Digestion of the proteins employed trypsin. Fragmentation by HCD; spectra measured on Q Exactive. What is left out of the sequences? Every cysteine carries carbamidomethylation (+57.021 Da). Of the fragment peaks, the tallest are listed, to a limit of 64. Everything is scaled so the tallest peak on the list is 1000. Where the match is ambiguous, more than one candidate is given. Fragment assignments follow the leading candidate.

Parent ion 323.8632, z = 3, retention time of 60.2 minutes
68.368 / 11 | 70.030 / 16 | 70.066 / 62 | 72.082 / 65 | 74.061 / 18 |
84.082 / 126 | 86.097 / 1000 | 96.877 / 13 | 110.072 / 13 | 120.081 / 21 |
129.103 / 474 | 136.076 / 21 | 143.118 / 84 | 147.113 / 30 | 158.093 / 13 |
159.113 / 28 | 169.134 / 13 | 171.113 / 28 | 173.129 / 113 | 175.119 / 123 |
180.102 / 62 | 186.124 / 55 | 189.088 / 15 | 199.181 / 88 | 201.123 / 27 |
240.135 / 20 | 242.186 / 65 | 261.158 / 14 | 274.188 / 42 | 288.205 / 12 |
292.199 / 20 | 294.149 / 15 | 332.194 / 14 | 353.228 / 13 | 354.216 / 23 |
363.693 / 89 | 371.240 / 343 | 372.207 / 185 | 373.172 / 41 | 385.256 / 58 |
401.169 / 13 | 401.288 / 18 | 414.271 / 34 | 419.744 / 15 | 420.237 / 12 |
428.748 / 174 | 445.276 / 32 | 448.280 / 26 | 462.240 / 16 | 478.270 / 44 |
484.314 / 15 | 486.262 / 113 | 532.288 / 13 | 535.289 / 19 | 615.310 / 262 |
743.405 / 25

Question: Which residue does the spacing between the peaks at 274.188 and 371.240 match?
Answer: Gap 97.052: proline (P), residue mass 97.053.

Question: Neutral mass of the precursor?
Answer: The value is 968.568 Da, the product of (m/z − 1.00728) and 3.

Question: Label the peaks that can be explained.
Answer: 175.12 y1 +R, 274.19 y2 +V, 371.24 y3 +P, 186.12 y3^2+, 615.31 y5 +ED, 743.41 y6 +K, 372.21 y6^2+, 428.75 y7^2+ +L, 484.31 b4, 158.09 y1-17, 353.23 y3-18, 354.22 y3-17, 363.69 y6-17^2+, 419.74 y7-18^2+, 420.24 y7-17^2+, 169.13 b3-18^2+, 199.18 a2, 242.19 int(LK), 373.17 int(KED), 70.07 imm P, 72.08 imm V, 84.08 imm K-17, 86.10 imm L/I

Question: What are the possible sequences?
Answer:
- LLKEDPVR | very high, 99%

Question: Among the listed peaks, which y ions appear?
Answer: y1, y2, y3, y5, y6 and y7.

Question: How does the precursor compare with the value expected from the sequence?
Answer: m/z calculated: 323.8624. Resulting error: +2.4 ppm.

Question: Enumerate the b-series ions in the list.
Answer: b4.